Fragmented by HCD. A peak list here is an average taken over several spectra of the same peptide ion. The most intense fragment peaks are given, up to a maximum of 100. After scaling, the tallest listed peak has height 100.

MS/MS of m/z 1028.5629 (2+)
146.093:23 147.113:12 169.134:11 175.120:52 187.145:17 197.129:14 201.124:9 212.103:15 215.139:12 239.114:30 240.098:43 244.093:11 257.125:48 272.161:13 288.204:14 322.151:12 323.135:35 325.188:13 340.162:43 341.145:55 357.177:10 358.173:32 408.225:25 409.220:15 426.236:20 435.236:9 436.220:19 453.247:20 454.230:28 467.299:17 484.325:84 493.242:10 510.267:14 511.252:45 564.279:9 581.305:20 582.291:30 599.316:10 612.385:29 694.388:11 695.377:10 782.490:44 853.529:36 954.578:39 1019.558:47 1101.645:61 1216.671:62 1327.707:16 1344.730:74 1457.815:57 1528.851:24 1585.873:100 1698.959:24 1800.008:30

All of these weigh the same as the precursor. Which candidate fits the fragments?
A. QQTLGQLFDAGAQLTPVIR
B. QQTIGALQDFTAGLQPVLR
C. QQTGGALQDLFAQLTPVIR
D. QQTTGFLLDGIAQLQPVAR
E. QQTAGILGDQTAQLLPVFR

QQTIGALQDFTAGLQPVLR, option B. Matching the b and y ions to the spectrum gives 10 for A, 18 for B, 7 for C, 5 for D and 8 for E.

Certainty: 99%
Peak identities: y1 175.120; y2 288.204; y4 484.325; y5 612.385; y7 782.490; y8 853.529; y9 954.578; y10 1101.645; y11 1216.671; y12 1344.730; y13 1457.815; y14 1528.851; y15 1585.873; y16 1698.959; y17 1800.008; b2 257.125; b3 358.173; b6 599.316; y4-NH3 467.299; y12-NH3 1327.707; b2-H2O 239.114; b2-NH3 240.098; b3-H2O 340.162; b3-NH3 341.145; b4-H2O 453.247; b4-NH3 454.230; b5-H2O 510.267; b5-NH3 511.252; b6-H2O 581.305; b6-NH3 582.291; b7-H2O 694.388; b7-NH3 695.377; prec-H2O^2+ 1019.558; internal PV-CO 169.134; internal TI-CO 187.145; internal PV 197.129; internal TI 215.139; internal QD 244.093; internal TIG 272.161; internal QPV 325.188; internal LQD 357.177